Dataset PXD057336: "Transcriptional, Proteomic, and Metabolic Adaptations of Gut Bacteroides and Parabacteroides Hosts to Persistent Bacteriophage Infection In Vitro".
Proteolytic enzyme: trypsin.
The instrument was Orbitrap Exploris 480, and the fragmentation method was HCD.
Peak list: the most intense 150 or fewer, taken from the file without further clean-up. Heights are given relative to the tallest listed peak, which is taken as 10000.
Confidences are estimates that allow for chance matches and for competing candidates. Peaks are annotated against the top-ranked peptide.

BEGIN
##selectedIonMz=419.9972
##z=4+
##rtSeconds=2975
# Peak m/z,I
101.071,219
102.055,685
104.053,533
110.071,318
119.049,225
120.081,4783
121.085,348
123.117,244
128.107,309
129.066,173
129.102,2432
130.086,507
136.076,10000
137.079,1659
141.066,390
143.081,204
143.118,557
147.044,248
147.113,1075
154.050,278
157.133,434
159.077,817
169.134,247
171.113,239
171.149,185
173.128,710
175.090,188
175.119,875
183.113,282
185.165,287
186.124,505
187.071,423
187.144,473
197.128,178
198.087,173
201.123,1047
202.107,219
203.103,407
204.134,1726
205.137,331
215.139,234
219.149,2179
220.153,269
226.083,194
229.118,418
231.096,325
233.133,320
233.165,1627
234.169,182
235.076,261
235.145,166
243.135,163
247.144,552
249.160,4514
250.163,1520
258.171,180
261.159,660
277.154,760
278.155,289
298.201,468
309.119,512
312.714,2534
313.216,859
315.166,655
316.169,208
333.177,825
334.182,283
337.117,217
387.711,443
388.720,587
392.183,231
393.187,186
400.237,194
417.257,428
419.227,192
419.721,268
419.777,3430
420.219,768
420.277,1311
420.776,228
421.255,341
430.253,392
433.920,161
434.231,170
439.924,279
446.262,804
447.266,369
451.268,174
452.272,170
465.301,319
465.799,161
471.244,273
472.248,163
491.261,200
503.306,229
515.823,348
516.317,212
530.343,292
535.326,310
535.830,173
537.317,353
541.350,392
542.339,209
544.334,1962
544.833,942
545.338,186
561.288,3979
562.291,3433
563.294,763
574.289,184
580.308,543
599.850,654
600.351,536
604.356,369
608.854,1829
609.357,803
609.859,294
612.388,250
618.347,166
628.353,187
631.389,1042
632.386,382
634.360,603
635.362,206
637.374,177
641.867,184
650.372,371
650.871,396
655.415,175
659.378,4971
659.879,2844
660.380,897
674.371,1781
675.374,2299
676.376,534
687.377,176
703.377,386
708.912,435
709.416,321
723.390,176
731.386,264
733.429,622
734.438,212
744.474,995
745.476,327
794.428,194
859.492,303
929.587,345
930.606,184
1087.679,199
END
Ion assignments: 175.119 y1+ +R, 417.257 y3+ +NK, 530.343 y4+ +I, 631.389 y5+ +T, 744.474 y6+ +I, 929.587 y8+ +GK, 465.301 y8++, 515.823 y9++ +T, 544.334 y10++ +G, 608.854 y11++ +E, 659.378 y12++ +T, 439.924 y12+++, 708.912 y13++ +V, 261.159 b2+ +IF, 535.326 y10-H2O++, 599.850 y11-H2O++, 650.372 y12-H2O++, 650.871 y12-NH3++, 233.165 a2+, 102.055 immonium E, 120.081 immonium F, 121.085 immonium F iso1, 234.169 a2+ iso1, 465.799 y8++ iso1, 535.830 y10-H2O++ iso1, 544.833 y10++ iso1, 545.338 y10++ iso2, 600.351 y11-H2O++ iso1, 609.357 y11++ iso1, 609.859 y11++ iso2, 659.879 y12++ iso1, 660.380 y12++ iso2, 709.416 y13++ iso1, 745.476 y6+ iso1
Candidate: IFVTEGTGKITINKR
Match probability: 0.99
Elemental formula: C75H129N21O22
Precursor mass error: -1.4 ppm
Explained intensity: 29%
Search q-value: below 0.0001
Organism: Bacteroides intestinalis
Precursor neutral mass: 1675.960 Da